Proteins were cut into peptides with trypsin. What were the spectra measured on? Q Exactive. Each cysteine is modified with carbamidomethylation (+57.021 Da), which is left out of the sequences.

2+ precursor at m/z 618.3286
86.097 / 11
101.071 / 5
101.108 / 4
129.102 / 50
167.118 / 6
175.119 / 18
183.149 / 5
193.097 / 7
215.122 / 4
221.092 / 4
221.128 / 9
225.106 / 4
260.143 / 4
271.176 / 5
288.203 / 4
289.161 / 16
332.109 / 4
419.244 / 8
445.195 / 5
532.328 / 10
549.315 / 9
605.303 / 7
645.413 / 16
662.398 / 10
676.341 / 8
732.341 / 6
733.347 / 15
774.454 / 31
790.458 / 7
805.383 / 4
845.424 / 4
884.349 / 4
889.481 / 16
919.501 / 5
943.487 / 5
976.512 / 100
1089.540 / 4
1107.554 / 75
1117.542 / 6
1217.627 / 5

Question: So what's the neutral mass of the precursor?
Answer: From (m/z − 1.00728) × 2 we get 1234.643 Da.

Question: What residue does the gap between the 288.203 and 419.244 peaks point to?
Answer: With a residue mass of 131.040, methionine (M) matches the gap of 131.041.

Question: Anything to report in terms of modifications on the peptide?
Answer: No, none.

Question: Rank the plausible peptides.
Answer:
  KMSDEIIMLR, probability 0.99

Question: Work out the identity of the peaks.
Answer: 175.119 = y1; 288.203 = y2; 419.244 = y3; 532.328 = y4; 645.413 = y5; 774.454 = y6; 889.481 = y7; 976.512 = y8; 1107.554 = y9; 260.143 = b2; 271.176 = y2-NH3; 1089.540 = y9-H2O; 101.108 = a1; 332.109 = int SDE; 445.195 = int SDEI; 86.097 = L/I immonium